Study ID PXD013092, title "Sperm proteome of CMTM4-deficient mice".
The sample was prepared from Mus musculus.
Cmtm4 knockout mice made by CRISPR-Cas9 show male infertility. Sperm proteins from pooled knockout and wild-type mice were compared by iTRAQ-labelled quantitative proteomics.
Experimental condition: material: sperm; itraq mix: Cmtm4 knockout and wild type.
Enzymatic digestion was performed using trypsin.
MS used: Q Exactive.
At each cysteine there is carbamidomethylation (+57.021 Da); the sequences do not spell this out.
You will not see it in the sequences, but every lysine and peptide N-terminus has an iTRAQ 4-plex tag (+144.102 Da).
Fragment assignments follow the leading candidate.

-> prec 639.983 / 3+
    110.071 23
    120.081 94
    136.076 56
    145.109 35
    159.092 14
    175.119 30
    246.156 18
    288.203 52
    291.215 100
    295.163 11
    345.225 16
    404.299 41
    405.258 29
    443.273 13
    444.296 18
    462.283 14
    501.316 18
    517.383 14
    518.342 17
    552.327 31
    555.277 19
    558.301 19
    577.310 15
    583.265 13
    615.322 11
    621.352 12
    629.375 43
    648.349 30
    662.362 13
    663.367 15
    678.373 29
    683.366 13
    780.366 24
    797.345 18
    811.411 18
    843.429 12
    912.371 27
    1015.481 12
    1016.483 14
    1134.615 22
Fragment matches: y(1) = 175.119; y(5) = 583.265; b(1) = 246.156; b(2) = 345.225; b(3) = 444.296; b(4) = 501.316; b(5) = 629.375; y(7)-CH4SO = 797.345; y(8)-CH4SO = 912.371; imm(Y) = 136.076; whole tag = 145.109
Peptide call: TVVGQITVDM(ox)MYGGMR (0.50); or TVVGQITVDMM(ox)YGGMR (0.40)
Too few site-determining ions to place the modification firmly.